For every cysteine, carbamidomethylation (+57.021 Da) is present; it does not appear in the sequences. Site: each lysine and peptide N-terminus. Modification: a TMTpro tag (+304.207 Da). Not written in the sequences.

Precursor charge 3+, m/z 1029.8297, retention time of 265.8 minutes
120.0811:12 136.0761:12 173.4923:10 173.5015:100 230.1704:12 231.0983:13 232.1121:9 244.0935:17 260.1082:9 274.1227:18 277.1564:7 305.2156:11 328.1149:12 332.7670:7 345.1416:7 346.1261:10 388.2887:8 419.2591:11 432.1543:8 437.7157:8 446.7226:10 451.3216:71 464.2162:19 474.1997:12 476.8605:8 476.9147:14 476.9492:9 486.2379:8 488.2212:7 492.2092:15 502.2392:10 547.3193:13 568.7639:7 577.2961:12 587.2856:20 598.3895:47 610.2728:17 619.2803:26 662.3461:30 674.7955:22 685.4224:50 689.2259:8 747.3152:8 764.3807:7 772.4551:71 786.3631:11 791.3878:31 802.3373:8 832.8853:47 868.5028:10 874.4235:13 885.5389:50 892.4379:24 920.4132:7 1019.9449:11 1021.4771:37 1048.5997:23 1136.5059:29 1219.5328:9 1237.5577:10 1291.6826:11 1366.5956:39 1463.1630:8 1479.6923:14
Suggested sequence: NQDETEDTELQGMNEYLSSFK picked at isotope +1, 0.90
Modifications: only the fixed ones | Formula: C119[13C]14H206N28[15N]4O49S | Matched intensity: 56%
Peak identities:
120.08  immonium F
136.08  immonium Y
231.10  int ET
244.09  int QD
277.16  int YL
305.22  intact tag
328.11  int DET-H2O
346.13  int DET
419.26  b1
432.15  int GMNE
451.32  y1
547.32  b2
598.39  y2
662.35  b3
685.42  y3
772.46  y4
791.39  b4
874.42  b5-H2O
885.54  y5
892.44  b5
1021.48  b6
1048.60  y6
1136.51  b7
1219.53  b8-H2O
1237.56  b8
1291.68  y8
1366.60  b9
1479.69  b10

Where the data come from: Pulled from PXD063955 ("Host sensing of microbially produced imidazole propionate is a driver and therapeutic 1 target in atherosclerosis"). Sample source (organism): Mus musculus. The proteins underwent trypsin digestion. MS instrument: Orbitrap Fusion | fragmentation: HCD.